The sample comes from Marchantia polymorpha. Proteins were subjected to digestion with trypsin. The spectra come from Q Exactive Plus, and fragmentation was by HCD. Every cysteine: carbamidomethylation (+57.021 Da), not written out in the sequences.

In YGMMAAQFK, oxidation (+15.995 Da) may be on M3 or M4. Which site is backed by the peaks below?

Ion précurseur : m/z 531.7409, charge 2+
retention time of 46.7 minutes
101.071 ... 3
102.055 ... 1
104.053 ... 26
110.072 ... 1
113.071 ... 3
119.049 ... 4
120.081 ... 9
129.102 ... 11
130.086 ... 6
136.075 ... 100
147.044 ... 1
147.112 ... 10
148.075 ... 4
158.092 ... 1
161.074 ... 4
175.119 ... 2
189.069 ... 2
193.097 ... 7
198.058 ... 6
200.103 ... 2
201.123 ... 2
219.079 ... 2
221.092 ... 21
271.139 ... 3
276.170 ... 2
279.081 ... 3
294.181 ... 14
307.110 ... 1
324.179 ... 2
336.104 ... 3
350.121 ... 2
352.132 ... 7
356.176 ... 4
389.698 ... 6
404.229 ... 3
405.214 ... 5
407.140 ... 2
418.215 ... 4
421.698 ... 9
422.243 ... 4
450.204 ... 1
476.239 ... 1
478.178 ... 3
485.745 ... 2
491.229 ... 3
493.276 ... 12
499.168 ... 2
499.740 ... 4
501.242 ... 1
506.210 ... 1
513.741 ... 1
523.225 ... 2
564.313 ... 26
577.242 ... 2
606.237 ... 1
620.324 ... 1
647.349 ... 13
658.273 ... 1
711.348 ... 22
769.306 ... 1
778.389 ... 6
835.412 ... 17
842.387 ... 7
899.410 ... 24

Ion(s) b_3+ at 352.132, y_6++ at 356.176 and y_6+ at 711.348: match for M4, no match for M3. site: M4 | peptide: YGMM(+15.99)AAQFK.

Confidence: near certain
What each peak is: Q immonium at 101.071, M immonium at 104.053, F immonium at 120.081, y_1-H2O+ at 129.102, y_1-NH3+ at 130.086, Y immonium at 136.075, y_1+ at 147.112, internal-GM-CO at 161.074, internal-GM at 189.069, a_2+ at 193.097, internal-AQ at 200.103, internal-M(+15.99)A at 219.079, b_2+ at 221.092, internal-AAQ at 271.139, y_2-H2O+ at 276.170, internal-MM(+15.99) at 279.081, y_2+ at 294.181, y_6-CH4SO++ at 324.179, internal-GMM(+15.99) at 336.104, internal-MM(+15.99)A at 350.121, b_3+ at 352.132, y_6++ at 356.176, y_7-CH4SO++ at 389.698, y_3-H2O+ at 404.229, y_3-NH3+ at 405.214, internal-GMM(+15.99)A at 407.140, y_7++ at 421.698, y_3+ at 422.243, y_8++ at 450.204, y_4+ at 493.276, b_4+ at 499.168, parent-CH4SO++ at 499.740, parent-NH3++ at 523.225, y_5+ at 564.313, b_6-CH4SO+ at 577.242, y_6-CH4SO+ at 647.349, y_6+ at 711.348, b_7+ at 769.306, y_7-CH4SO+ at 778.389, y_8-CH4SO+ at 835.412, y_7+ at 842.387, y_8+ at 899.410